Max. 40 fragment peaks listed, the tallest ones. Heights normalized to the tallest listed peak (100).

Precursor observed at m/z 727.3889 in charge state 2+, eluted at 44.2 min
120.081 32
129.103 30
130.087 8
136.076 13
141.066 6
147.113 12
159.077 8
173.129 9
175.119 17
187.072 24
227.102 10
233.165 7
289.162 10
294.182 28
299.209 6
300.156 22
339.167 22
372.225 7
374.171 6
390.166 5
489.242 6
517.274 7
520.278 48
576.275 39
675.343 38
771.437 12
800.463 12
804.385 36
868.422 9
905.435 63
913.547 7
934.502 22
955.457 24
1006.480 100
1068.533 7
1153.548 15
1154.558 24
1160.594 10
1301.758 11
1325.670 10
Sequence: KGISLSANYPEFK (very high)
Modifications: none | Elemental formula: C67H104N16O20 | Cleavages seen: 9 of 12 | Residues the ladder does not order: G2-I3, A7-N8, P10-E11
Ions assigned: 120.081: F immonium, 129.103: y1-H2O, 130.087: y1-NH3, 136.076: Y immonium, 147.113: y1, 294.182: y2, 299.209: b3, 374.171: int. PEF, 390.166: int. YPE, 520.278: y4, 771.437: b8, 868.422: y7, 934.502: b9, 955.457: y8, 1068.533: y9, 1160.594: b11, 1325.670: y12
Likely co-fragmented peptide: GELFTTEVSAENR (2+, m/z 726.85): 175.119: y1, 187.072: b2, 289.162: y2, 300.156: b3, 489.242: y4, 576.275: y5, 675.343: y6, 804.385: y7, 905.435: y8, 1006.480: y9, 1153.548: y10

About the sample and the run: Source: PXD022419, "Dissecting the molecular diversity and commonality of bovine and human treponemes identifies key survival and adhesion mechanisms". Comparative genomics of bovine digital dermatitis treponemes, human treponemes and a bovine gastrointestinal treponeme, supported by shotgun proteomics of the sequenced strains grown in routine culture. Proteomes were used to confirm expression of genes unique to bovine strains, such as the phosphate utilisation cluster and the mannuronic acid sugar pathway. Sample conditions: organism: Treponema phagedenis; material: cell pellet. Protein digestion was performed with trypsin. Recorded on Q Exactive.